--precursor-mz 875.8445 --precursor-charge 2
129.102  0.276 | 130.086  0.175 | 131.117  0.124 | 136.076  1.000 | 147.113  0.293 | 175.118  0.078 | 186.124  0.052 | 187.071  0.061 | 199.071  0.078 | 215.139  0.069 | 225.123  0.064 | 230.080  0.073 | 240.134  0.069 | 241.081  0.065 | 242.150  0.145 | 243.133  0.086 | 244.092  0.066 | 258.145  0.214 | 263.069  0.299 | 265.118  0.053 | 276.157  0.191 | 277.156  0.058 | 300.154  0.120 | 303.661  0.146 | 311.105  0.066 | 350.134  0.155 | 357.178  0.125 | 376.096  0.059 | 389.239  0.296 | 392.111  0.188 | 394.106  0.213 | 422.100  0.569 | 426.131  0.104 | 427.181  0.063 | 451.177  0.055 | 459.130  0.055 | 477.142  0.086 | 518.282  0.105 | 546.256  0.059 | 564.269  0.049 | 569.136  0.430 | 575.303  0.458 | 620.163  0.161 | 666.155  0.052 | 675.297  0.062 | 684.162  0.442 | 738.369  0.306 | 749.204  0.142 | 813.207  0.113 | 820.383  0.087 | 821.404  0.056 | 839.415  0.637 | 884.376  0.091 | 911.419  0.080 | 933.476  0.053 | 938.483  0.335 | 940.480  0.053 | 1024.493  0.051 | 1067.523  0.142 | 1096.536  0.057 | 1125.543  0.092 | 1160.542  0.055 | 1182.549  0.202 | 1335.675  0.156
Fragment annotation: 129.102 y1-H2O | 130.086 y1-NH3 | 136.076 imm(Y) | 147.113 y1 | 187.071 int(GE) | 215.139 int(EL-CO) | 225.123 int(EL-H2O) | 243.133 int(EL) | 258.145 y2-H2O | 263.069 int(M[+15.9949]D) | 265.118 int(TY) | 276.157 y2 | 300.154 int(GEL) | 311.105 int(YM[+15.9949]) | 350.134 int(YGE) | 389.239 y3 | 392.111 int(M[+15.9949]DE) | 394.106 a3 | 422.100 b3 | 426.131 int(DYM[+15.9949]) | 518.282 y4 | 569.136 b4 | 575.303 y5 | 620.163 b5-CH4SO | 666.155 b5-H2O | 684.162 b5 | 738.369 y6 | 749.204 b6-CH4SO | 813.207 b6 | 821.404 y7-H2O | 839.415 y7 | 938.483 y8 | 1067.523 y9 | 1182.549 y10
Peptide: C[+39.9949]DYM[+15.9949]DEVTYGELEK [70%]
Neutral mass: 1749.674 Da

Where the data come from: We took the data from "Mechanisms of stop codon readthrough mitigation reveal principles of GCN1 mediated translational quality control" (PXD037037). Species in the dataset: Caenorhabditis elegans and Homo sapiens. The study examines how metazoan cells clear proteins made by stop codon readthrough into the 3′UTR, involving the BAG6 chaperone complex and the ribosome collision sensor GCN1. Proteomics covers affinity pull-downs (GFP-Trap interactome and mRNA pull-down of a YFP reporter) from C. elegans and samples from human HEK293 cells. The peptides result from digestion with trypsin. The peptide ions were fragmented by HCD; the mass spectrometer was Q Exactive HF.